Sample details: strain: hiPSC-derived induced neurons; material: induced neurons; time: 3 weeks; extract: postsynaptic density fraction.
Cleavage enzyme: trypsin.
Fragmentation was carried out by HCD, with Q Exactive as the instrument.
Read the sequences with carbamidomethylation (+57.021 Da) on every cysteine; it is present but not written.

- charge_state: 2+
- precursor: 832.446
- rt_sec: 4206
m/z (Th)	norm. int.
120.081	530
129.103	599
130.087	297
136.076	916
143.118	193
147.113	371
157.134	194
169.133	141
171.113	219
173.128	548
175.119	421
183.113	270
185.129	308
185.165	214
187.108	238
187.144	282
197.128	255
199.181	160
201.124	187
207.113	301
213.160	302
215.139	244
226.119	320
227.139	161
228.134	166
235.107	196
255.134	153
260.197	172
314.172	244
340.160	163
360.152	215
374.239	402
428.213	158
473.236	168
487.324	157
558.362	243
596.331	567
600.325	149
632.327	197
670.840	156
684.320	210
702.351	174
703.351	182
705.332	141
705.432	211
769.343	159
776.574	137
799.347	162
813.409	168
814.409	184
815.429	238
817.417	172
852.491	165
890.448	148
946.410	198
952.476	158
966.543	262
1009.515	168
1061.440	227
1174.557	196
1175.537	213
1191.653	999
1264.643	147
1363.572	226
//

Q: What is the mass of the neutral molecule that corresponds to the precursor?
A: The expression (m/z − 1.00728) × 2 evaluates to 1662.877 Da.

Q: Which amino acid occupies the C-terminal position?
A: That is lysine (K).

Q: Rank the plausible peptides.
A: ITSGNPQNFFAINIK (99%)

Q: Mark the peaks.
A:
147.113: y1
260.197: y2
374.239: y3
487.324: y4
558.362: y5
705.432: y6
852.491: y7
966.543: y8
1191.653: y10
596.331: y10++
215.139: b2
473.236: b5
129.103: y1-H2O
130.087: y1-NH3
197.128: b2-H2O
187.144: a2
340.160: int NPQ
360.152: int TSGN
705.332: int PQNFFA
120.081: Imm-F

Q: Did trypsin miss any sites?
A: It has none.

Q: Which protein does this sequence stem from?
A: Protocadherin Fat 3 (FAT3, Q8TDW7, Homo sapiens), residues 1187 to 1201 (not unique: other genes encoding it, 1).